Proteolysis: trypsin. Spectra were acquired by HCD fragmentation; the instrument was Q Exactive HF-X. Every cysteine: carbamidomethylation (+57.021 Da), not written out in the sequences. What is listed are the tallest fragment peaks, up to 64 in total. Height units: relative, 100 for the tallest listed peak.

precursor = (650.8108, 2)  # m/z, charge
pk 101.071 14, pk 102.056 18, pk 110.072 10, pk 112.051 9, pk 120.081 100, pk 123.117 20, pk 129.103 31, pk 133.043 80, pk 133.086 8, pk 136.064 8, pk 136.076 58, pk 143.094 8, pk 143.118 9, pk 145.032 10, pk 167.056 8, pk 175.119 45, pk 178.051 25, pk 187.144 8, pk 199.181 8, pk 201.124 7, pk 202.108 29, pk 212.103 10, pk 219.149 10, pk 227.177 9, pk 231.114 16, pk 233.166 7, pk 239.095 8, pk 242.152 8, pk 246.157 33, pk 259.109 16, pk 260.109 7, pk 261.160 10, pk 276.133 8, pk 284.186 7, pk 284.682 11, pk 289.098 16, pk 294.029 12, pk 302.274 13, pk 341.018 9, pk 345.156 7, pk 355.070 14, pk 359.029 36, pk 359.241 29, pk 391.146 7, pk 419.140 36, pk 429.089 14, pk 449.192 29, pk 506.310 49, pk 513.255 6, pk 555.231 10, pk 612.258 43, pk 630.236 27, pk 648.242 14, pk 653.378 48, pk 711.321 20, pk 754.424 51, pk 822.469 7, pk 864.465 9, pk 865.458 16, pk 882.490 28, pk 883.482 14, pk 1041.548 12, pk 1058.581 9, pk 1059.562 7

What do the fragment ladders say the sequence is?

With m/z 650.8108 and charge 2+, the precursor has a neutral mass of 1299.607 Da.

y-ion ladder, read starting at the C-terminus, from H2O plus a proton (19.018):
y1 175.119: +156.101 = R
y2 246.157: +71.038 = A
y3 359.241: +113.084 = L/I
y4 506.310: +147.069 = F
y5 653.378: +147.068 = F
y6 754.424: +101.046 = T
y7 882.490: +128.066 = Q
Delta (MH+ - last y): 418.12 = a stretch that the mass alone does not identify

Reading the b ions from the N-terminus, with a proton (1.007) as the start:
b2 259.109: +258.102 = a mass that would fit E + E
b3 419.140: +160.031 = C(+57.02)
b5 648.242: +229.102 = maybe Q + T; order not shown

Result: (258.102 Da)CQTFFLAR, incomplete where a mass is shown. I and L are not distinguished.

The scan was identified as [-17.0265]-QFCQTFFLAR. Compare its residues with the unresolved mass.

Gap 258.102 -> [-17.0265]-QF (258.100)
Calculated mass 1299.607 Da; observed 1299.607 Da.

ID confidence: 0.99
Ions assigned: 120.081 F immonium, 133.043 C(cam) immonium, 754.424 y6, 506.310 y4, 653.378 y5, 175.119 y1, 419.140 b3, 246.157 y2, 359.241 y3, 882.490 y7, 630.236 b5-H2O, 289.098 internal-CQ, 259.109 b2, 231.114 a2, 865.458 y7-NH3, 101.071 Q immonium, 648.242 b5, 261.160 internal-FL, 864.465 y7-H2O, 233.166 internal-FL-CO, 391.146 a3, 513.255 y8-NH3(2+)